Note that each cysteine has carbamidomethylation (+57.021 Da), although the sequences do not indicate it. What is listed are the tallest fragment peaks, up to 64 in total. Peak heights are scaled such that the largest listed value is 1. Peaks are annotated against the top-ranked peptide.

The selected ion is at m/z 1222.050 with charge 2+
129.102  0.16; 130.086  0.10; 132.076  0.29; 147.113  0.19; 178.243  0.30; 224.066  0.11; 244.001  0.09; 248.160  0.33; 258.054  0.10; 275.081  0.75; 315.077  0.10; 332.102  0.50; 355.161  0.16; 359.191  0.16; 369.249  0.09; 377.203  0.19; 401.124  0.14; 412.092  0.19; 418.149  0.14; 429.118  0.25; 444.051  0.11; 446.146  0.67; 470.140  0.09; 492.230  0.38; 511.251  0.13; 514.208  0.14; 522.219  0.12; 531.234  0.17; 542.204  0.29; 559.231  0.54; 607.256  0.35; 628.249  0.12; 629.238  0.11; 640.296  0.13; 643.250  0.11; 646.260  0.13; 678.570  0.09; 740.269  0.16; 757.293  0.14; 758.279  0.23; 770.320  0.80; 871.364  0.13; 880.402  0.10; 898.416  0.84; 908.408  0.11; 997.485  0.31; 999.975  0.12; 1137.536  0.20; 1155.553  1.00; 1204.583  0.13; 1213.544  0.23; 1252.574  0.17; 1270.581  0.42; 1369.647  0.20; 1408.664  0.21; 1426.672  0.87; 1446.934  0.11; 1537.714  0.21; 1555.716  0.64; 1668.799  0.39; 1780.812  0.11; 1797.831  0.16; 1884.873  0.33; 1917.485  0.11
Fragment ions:
- 1155.553: y10
- 1426.672: y13
- 898.416: y7
- 770.320: y6
- 275.081: b2
- 446.146: b4
- 1555.716: y14
- 559.231: b5
- 332.102: b3
- 1270.581: y11
- 1668.799: y15
- 492.230: y4
- 607.256: y5
- 248.160: y2
- 1884.873: y17
- 997.485: y8
- 542.204: b5-17
- 429.118: b4-17
- 1213.544: precursor-17(2+)
- 758.279: b7-17
- 1408.664: y13-18
- 1537.714: y14-18
- 1369.647: y12
- 1137.536: y10-18
- 377.203: y3
- 147.113: y1
- 1252.574: y11-18
- 531.234: a5
- 359.191: y3-18
- 129.102: y1-18
- 1797.831: y16
- 757.293: b7-18
- 418.149: a4
- 646.260: b6
- 871.364: b8-17
- 522.219: KYDD internal
- 628.249: b6-18
- 1780.812: y16-17
- 629.238: b6-17
- 880.402: y7-18
- 315.077: b3-17
- 258.054: b2-17
- 130.086: y1-17
Leading candidate: NCGNLSEIEGVDGTVKYDDETK (confidence 0.99)
Calculated monoisotopic mass: 2442.0857 Da; Share of listed intensity explained: 82%; Backbone bonds with an ion: 19 of 21; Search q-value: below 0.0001

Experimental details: Source organism: Prevotella intermedia ATCC 25611 = DSM 20706. Cleavage enzyme: trypsin. Instrument for these spectra: Orbitrap Fusion Lumos.